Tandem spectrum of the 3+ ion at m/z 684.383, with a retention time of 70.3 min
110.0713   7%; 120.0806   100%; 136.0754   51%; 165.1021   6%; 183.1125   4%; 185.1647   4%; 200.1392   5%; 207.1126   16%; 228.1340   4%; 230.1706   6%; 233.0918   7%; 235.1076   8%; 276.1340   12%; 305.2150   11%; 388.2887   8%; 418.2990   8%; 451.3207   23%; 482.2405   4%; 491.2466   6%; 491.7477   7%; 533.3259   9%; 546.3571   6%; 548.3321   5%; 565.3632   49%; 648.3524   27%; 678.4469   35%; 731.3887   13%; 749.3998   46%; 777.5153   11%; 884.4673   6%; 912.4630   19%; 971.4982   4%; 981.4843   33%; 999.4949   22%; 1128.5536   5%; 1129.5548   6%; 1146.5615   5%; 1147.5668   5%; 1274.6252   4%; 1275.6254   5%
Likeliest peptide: (tmtpro)-LDDTYSFQVINK(tmtpro)
Posterior probability: 99%
Mods: a TMTpro tag on the N-terminus and a TMTpro tag on K12
Formula: C81[13C]14H149N17[15N]4O28
Calculated mass: 2050.1232 Da
Share of listed intensity explained: 89%
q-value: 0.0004
Protein's organism: Homo sapiens
Explained peaks:
451.3207,y1
565.3632,y2
678.4469,y3
777.5153,y4
418.2990,b1
533.3259,b2
648.3524,b3
749.3998,b4
912.4630,b5
999.4949,b6
1146.5615,b7
1274.6252,b8
548.3321,y2-NH3
731.3887,b4-H2O
981.4843,b6-H2O
1128.5536,b7-H2O
884.4673,a5
971.4982,a6
200.1392,QV-CO internal
207.1126,SF-CO internal
228.1340,QV internal
235.1076,SF internal
276.1340,FQ internal
120.0806,immonium F
136.0754,immonium Y
305.2150,intact tag
1129.5548,b7-H2O iso1
1147.5668,b7 iso1
1275.6254,b8 iso1

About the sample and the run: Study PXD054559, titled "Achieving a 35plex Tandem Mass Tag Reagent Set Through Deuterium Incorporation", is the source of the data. The sample under study is from Homo sapiens. Recorded for this sample: material: cells. Proteins were cut into peptides with trypsin. The fragmentation method was HCD.